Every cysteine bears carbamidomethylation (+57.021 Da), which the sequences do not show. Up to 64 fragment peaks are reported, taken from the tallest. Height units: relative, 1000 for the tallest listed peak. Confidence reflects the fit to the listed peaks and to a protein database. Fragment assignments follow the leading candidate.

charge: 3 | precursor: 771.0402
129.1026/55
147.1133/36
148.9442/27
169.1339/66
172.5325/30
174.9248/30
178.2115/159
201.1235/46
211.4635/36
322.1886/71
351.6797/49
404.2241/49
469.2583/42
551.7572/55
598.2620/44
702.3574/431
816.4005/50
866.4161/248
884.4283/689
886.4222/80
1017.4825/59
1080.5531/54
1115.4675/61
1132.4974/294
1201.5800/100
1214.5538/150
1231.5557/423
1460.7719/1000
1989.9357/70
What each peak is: b8 884.4283; y7 702.3574; y12 1231.5557; y11 1132.4974; b8-H2O 866.4161; y12-NH3 1214.5538; b3 322.1886; y19 1989.9357; y11-NH3 1115.4675; y10 1017.4825; b10 1080.5531; y8 816.4005; y4 404.2241; y7(2+) 351.6797; b4 469.2583
Suggested sequence: ALHFVDSNPVVDNSNPSNTGAR
Assignment confidence: high
Chemical formula: C97H151N31O35 | Theoretical neutral mass: 2310.0989 Da | Error: -0.0 ppm | Explained intensity: 61% | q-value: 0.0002 | From protein: PiggyBac transposable element-derived protein 4-like isoform X1 (LOC113494136, A0A7E5VIF9) | Residues whose order the peaks leave open: A1-H3, V5-N8, P9-V10, N13-S14, P16-N18, T19-R22

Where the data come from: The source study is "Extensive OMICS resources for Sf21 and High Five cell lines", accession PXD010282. The study covers Spodoptera frugiperda and Trichoplusia ni. Conditions of this sample: strain: High Five; material: cells; extract: tryptic peptides, high pH reversed-phase prefractionated; method: MaxQuant Andromeda peak list, HCD FTMS. The digesting enzyme was trypsin. Fragment m/z values are singly charged equivalents where a charge could be assigned, and as recorded otherwise.